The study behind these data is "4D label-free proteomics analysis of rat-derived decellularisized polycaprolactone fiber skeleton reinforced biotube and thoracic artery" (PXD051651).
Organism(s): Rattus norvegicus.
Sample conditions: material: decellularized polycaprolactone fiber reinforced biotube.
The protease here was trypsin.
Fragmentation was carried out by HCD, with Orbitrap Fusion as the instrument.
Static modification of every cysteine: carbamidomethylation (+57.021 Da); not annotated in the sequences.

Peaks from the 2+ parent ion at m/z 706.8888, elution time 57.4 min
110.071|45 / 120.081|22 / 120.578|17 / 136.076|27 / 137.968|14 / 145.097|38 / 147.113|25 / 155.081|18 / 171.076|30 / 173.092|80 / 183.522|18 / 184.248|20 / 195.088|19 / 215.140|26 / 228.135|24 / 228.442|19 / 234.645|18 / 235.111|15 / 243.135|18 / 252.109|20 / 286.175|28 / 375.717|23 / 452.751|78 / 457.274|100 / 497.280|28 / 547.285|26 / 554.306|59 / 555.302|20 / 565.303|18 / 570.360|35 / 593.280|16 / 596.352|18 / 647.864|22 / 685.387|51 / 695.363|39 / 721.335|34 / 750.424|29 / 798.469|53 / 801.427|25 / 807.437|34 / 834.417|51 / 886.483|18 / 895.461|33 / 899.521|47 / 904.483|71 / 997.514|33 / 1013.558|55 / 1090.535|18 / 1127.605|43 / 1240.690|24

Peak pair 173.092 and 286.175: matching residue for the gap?
The gap is 113.083, which matches leucine or isoleucine (L/I), residue mass 113.084.

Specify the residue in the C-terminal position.
The residue is lysine (K).

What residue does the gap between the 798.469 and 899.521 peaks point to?
The match is threonine (T): gap 101.052, residue mass 101.048.

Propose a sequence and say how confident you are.
TALNNTLDLPNVK
Chance of being right: 0.99

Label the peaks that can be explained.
{"145.10": "a2", "147.11": "y1", "155.08": "b2-H2O", "173.09": "b2", "286.18": "b3", "457.27": "y4", "555.30": "y10-H2O(2+)", "570.36": "y5", "685.39": "y6", "798.47": "y7", "899.52": "y8", "1013.56": "y9", "1127.61": "y10", "1240.69": "y11"}

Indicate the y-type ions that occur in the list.
y1, y4, y5, y6, y7, y8, y9, y10 and y11.

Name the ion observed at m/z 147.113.
You are looking at y1 at m/z 147.113, which corresponds to the last residue (K), charge 1+.

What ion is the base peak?
m/z 457.274 is due to y4, that is, the last 4 residues (PNVK), charge 1+.

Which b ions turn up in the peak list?
b2 and b3.